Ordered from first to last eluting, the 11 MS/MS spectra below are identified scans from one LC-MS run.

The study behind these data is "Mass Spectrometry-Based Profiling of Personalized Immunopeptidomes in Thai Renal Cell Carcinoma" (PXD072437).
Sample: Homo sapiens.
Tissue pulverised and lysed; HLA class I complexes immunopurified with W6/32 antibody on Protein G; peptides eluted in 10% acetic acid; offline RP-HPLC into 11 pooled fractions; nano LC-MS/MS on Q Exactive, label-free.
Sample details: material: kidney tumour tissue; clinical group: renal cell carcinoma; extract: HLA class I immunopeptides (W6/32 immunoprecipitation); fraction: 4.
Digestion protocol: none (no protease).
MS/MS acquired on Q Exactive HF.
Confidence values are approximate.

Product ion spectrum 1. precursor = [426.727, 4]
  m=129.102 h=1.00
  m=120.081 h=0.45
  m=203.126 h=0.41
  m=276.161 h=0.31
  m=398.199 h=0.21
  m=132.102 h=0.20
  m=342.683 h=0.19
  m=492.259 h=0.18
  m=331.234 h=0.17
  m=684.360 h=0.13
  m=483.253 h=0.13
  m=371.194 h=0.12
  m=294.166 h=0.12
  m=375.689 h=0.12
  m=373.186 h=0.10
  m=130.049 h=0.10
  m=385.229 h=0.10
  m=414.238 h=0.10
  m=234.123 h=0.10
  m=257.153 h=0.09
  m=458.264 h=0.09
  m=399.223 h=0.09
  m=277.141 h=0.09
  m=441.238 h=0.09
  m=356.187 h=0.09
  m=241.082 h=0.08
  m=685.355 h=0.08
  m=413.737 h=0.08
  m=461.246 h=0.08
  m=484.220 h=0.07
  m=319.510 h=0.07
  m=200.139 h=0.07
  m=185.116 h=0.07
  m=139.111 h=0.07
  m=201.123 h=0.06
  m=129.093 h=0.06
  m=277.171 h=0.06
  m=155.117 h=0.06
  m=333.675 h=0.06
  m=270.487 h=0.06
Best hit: HRFKDLGEENFKAL, 0.95
Molecular formula: C77H118N22O22 | Calculated mass: 1702.8791 Da
Matched peaks: {"immonium F": 120.081, "y1": 132.102, "b2-H2O": 276.161, "b2-NH3": 277.141, "b2": 294.166, "y3": 331.234, "b5-H2O^2": 333.675, "b5^2": 342.683, "b6^2": 399.223, "internal-KDLG": 414.238, "b3": 441.238, "b8-H2O^2": 483.253, "b8^2": 492.259, "b5": 684.360}

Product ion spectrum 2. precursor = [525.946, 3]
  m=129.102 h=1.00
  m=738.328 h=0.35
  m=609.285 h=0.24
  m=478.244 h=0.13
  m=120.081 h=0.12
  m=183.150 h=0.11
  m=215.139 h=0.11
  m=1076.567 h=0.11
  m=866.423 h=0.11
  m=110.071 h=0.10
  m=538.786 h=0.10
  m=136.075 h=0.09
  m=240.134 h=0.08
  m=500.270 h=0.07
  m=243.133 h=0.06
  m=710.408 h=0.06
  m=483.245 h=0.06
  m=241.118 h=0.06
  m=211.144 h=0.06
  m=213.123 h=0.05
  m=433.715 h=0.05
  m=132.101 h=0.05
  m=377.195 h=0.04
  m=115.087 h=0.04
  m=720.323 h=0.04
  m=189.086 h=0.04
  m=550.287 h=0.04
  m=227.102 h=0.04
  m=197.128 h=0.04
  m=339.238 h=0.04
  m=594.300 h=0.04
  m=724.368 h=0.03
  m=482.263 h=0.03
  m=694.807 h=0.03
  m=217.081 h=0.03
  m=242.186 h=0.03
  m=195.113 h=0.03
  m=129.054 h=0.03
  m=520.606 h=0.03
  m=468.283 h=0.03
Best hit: KELEPLKEMTARM, 0.99
Molecular formula: C67H118N18O21S2 | Calculated mass: 1574.8160 Da
Matched peaks: {"internal-PL-CO": 183.150, "internal-PL": 211.144, "internal-EL-CO": 215.139, "internal-EP": 227.102, "b2-H2O": 240.134, "b2-NH3": 241.118, "internal-LK": 242.186, "internal-EL": 243.133, "internal-PLK": 339.238, "y3": 377.195, "y7^2": 433.715, "internal-EPLK": 468.283, "y4": 478.244, "b4-H2O": 482.263, "b4-NH3": 483.245, "b4": 500.270, "y9^2": 538.786, "y10-H2O^2": 594.300, "y5": 609.285, "b6": 710.408, "y6-H2O": 720.323, "y12^2": 724.368, "y6": 738.328, "y7": 866.423, "y9": 1076.567}

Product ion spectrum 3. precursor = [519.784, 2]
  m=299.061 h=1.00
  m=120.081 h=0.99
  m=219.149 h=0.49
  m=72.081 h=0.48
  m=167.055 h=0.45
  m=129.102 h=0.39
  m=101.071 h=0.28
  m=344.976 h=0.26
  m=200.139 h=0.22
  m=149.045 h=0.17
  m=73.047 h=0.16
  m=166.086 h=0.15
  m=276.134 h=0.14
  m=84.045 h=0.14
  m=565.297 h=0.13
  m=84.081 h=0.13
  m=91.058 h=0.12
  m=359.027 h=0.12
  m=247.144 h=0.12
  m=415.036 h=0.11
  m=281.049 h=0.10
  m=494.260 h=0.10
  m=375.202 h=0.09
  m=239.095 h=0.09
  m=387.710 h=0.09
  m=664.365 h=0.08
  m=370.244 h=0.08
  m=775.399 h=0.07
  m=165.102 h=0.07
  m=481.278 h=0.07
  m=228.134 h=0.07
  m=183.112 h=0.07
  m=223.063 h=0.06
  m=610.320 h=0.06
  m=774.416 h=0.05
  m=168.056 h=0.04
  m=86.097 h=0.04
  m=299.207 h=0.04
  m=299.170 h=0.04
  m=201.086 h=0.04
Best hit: VFQVAKAEF, 0.99
Molecular formula: C50H75N11O13 | Calculated mass: 1037.5546 Da
Matched peaks: {"immonium V": 72.081, "immonium E-H2O": 84.045, "immonium K-NH3": 84.081, "immonium Q": 101.071, "immonium F": 120.081, "y1": 166.086, "a2": 219.149, "b2": 247.144, "internal-QVA": 299.170, "internal-VAK": 299.207, "internal-VAKA": 370.244, "b3": 375.202, "y7-H2O^2": 387.710, "y4": 494.260, "y5": 565.297, "y6": 664.365, "y7-H2O": 774.416, "y7-NH3": 775.399}

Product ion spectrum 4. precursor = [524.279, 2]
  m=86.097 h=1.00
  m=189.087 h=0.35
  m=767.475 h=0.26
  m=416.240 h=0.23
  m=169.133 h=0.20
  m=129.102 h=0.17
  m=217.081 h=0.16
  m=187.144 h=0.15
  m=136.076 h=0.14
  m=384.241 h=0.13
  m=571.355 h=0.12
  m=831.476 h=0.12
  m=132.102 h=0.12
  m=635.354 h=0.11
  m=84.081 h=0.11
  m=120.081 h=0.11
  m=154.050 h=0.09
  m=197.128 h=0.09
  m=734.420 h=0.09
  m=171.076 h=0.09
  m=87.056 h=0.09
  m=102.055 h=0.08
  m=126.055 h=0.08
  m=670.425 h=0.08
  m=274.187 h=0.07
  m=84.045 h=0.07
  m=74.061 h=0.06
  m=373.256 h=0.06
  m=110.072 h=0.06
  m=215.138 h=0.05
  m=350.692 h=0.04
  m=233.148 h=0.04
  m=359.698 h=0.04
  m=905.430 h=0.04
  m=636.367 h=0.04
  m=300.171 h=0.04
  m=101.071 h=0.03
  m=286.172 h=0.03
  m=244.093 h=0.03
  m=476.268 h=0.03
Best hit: SEPVM(+15.99)RVTL, 0.99
Molecular formula: C44H78N12O15S | Calculated mass: 1046.5430 Da
Matched peaks: {"immonium T": 74.061, "immonium E-H2O": 84.045, "immonium L/I": 86.097, "immonium E": 102.055, "y1": 132.102, "internal-PV-CO": 169.133, "a2": 189.087, "internal-PV": 197.128, "y2-H2O": 215.138, "b2": 217.081, "y2": 233.148, "y7-CH4SO^2": 384.241, "y7^2": 416.240, "y5-CH4SO": 571.355, "y5": 635.354, "y6-CH4SO": 670.425, "y6": 734.420, "y7-CH4SO": 767.475, "y7": 831.476}

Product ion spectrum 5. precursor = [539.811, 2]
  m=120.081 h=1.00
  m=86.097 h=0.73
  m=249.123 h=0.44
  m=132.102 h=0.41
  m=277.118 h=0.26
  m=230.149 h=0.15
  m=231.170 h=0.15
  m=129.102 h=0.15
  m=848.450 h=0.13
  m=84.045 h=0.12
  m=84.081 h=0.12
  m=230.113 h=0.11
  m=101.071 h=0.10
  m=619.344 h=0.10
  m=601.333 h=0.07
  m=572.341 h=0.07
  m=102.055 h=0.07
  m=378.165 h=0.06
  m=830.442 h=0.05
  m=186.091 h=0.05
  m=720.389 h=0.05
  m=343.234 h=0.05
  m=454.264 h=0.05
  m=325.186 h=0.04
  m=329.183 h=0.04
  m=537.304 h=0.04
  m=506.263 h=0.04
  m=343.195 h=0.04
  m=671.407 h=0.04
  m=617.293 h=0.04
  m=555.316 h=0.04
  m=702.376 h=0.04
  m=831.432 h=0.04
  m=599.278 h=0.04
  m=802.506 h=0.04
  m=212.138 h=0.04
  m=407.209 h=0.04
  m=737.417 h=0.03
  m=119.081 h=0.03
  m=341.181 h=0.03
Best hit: FETKITQVL, 0.99
Molecular formula: C50H83N11O15 | Calculated mass: 1077.6070 Da
Matched peaks: {"immonium E-H2O": 84.045, "immonium K-NH3": 84.081, "immonium L/I": 86.097, "immonium Q": 101.071, "immonium E": 102.055, "immonium F": 120.081, "y1": 132.102, "internal-TK-H2O": 212.138, "internal-TQ": 230.113, "internal-TK": 230.149, "y2": 231.170, "a2": 249.123, "b2": 277.118, "internal-ITQ-H2O": 325.186, "internal-TQV": 329.183, "internal-ITQ": 343.195, "internal-TKI": 343.234, "b3": 378.165, "b4": 506.263, "b5-H2O": 601.333, "b5": 619.344, "b6-H2O": 702.376, "b6": 720.389, "y7": 802.506, "b7-H2O": 830.442, "b7": 848.450}

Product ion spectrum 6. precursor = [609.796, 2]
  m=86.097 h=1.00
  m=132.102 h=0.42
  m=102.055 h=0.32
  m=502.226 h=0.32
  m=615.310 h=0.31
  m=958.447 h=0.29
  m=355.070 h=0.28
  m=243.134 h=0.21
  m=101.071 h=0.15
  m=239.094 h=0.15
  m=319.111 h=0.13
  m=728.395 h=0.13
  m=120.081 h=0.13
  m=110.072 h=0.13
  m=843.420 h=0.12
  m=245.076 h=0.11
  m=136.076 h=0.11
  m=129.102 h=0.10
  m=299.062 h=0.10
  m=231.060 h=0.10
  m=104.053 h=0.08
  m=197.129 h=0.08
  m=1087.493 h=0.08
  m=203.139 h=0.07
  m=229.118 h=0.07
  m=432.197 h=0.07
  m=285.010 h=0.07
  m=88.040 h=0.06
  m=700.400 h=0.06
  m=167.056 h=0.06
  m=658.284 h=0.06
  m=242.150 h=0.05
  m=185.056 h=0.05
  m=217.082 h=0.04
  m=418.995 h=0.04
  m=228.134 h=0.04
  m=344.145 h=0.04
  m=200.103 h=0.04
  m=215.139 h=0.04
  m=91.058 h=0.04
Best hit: RETDILDDEL, 0.99
Molecular formula: C50H83N13O22 | Calculated mass: 1217.5776 Da
Matched peaks: {"immonium L/I": 86.097, "immonium D": 88.040, "immonium E": 102.055, "y1": 132.102, "internal-TD": 217.082, "internal-DI": 229.118, "internal-DD": 231.060, "y2-H2O": 243.134, "internal-DE": 245.076, "internal-LDD": 344.145, "b4": 502.226, "b5": 615.310, "a6": 700.400, "b6": 728.395, "b7": 843.420, "b8": 958.447, "b9": 1087.493}

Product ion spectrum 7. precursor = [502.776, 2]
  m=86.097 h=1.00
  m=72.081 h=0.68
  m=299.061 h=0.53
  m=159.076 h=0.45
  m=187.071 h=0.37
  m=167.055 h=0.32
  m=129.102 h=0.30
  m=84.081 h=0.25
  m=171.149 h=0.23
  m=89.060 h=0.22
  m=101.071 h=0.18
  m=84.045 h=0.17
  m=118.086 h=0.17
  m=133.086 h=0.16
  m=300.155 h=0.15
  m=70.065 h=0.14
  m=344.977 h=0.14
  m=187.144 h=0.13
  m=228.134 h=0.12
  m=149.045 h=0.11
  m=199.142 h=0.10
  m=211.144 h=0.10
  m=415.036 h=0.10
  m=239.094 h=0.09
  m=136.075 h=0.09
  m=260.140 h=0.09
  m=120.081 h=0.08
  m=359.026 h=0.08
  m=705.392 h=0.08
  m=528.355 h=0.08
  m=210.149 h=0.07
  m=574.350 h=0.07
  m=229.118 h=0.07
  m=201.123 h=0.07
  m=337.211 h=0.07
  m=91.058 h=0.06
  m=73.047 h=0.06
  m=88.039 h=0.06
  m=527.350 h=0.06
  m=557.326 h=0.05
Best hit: DALMKSLQV, 0.98
Molecular formula: C43H77N11O14S | Calculated mass: 1003.5372 Da
Matched peaks: {"immonium V": 72.081, "immonium Q-NH3": 84.045, "immonium K-NH3": 84.081, "immonium L/I": 86.097, "a1": 88.039, "immonium Q": 101.071, "y1": 118.086, "a2": 159.076, "b2": 187.071, "internal-SL": 201.123, "y2-H2O": 228.134, "y2-NH3": 229.118, "internal-MK": 260.140, "b3": 300.155, "y5-NH3": 557.326, "y5": 574.350, "y6": 705.392}

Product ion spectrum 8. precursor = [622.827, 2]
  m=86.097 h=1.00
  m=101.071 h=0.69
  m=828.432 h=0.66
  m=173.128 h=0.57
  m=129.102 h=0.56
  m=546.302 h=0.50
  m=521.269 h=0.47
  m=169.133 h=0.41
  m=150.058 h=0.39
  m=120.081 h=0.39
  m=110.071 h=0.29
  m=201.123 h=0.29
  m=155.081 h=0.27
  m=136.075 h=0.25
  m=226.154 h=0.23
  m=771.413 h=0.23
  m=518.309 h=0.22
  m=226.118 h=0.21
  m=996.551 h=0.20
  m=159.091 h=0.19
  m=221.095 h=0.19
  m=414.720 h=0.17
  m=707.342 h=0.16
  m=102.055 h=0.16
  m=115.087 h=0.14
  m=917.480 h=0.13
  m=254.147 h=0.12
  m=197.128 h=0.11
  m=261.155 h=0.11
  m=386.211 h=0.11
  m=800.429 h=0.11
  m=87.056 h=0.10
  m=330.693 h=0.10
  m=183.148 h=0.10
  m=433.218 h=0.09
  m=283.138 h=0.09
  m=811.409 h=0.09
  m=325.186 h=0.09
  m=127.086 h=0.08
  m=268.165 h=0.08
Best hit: REFLPQGPVAM, 0.99
Molecular formula: C56H89N15O15S | Calculated mass: 1243.6383 Da
Matched peaks: {"immonium L/I": 86.097, "immonium Q": 101.071, "immonium E": 102.055, "immonium F": 120.081, "y1": 150.058, "y2": 221.095, "internal-GPV": 254.147, "internal-PVA": 268.165, "internal-PQG": 283.138, "internal-GPVA": 325.186, "b6^2": 386.211, "b7^2": 414.720, "b3": 433.218, "a4": 518.309, "b4": 546.302, "b6": 771.413, "b7-NH3": 811.409, "b7": 828.432}

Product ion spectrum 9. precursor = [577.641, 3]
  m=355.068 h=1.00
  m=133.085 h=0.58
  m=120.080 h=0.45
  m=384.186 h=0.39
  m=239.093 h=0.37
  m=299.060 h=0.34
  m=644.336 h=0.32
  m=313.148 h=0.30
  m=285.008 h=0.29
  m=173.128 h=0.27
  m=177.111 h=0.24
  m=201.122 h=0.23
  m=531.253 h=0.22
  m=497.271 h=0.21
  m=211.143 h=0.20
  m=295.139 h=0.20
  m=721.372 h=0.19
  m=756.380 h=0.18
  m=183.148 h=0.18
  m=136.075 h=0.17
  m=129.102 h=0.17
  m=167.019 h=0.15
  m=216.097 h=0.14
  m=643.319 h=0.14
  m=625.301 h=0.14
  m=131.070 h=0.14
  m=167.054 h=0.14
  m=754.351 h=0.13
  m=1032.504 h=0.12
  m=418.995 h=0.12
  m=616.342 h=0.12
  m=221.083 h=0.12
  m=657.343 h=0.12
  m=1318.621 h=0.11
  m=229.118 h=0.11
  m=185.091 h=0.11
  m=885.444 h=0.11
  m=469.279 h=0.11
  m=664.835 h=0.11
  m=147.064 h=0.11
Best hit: IPSQAFLEAERAQSIA, 0.90
Molecular formula: C76H123N21O25 | Calculated mass: 1729.8999 Da
Matched peaks: {"immonium F": 120.080, "a2": 183.148, "b2": 211.143, "internal-PSQ-H2O": 295.139, "internal-PSQ": 313.148, "internal-PSQA": 384.186, "a5": 469.279, "b5": 497.271, "internal-PSQAF": 531.253, "a6": 616.342, "b6": 644.336, "b12^2": 657.343, "b13^2": 721.372, "b14-NH3^2": 756.380}

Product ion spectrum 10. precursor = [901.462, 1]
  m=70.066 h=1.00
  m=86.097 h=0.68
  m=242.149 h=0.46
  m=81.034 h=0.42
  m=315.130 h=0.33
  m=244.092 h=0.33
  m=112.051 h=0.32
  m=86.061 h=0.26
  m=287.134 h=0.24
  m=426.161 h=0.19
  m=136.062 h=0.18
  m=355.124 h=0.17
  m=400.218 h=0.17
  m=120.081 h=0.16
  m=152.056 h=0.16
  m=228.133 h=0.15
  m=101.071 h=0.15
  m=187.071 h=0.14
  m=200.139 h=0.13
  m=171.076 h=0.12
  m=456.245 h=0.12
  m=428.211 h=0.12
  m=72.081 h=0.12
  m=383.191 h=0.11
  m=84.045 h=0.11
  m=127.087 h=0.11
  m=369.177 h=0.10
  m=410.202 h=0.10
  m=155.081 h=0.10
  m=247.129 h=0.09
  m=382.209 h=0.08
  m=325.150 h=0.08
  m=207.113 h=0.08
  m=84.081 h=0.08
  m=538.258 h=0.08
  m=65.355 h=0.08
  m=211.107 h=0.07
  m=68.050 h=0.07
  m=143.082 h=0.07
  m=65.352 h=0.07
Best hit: GEGALQVDL, 0.99
Molecular formula: C38H64N10O15 | Calculated mass: 900.4553 Da
Matched peaks: {"immonium V": 72.081, "immonium E-H2O": 84.045, "immonium L/I": 86.097, "immonium Q": 101.071, "b2": 187.071, "internal-GAL": 242.149, "b3": 244.092, "y2": 247.129, "a4": 287.134, "b4": 315.130, "a5": 400.218, "b5-H2O": 410.202, "b5": 428.211, "y4-H2O": 456.245, "b6-H2O": 538.258}

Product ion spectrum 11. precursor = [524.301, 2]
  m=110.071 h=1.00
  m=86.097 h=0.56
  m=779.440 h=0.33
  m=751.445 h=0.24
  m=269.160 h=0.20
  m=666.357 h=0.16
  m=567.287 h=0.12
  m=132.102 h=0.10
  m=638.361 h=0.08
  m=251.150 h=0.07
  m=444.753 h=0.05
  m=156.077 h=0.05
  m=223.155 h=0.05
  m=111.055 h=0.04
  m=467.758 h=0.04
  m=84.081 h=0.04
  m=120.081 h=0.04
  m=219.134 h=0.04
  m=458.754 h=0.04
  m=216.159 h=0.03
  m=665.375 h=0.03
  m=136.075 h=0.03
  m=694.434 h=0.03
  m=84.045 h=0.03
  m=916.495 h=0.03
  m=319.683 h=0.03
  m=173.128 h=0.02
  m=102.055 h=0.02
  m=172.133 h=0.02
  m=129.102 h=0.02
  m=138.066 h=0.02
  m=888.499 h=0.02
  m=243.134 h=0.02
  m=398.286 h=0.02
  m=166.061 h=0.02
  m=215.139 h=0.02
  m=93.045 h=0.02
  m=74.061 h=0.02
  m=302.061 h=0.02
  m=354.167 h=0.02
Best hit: (-17.03)-QELGRVIHL, 0.99
Molecular formula: C47H78N14O13 | Calculated mass: 1046.5873 Da
Matched peaks: {"a1": 84.045, "immonium L/I": 86.097, "immonium E": 102.055, "immonium H": 110.071, "y1": 132.102, "internal-EL-CO": 215.139, "internal-EL": 243.134, "y2-H2O": 251.150, "y2": 269.160, "b3": 354.167, "b8^2": 458.754, "b5": 567.287, "a6": 638.361, "b6": 666.357, "y6": 694.434, "a7": 751.445, "b7": 779.440, "a8": 888.499, "b8": 916.495}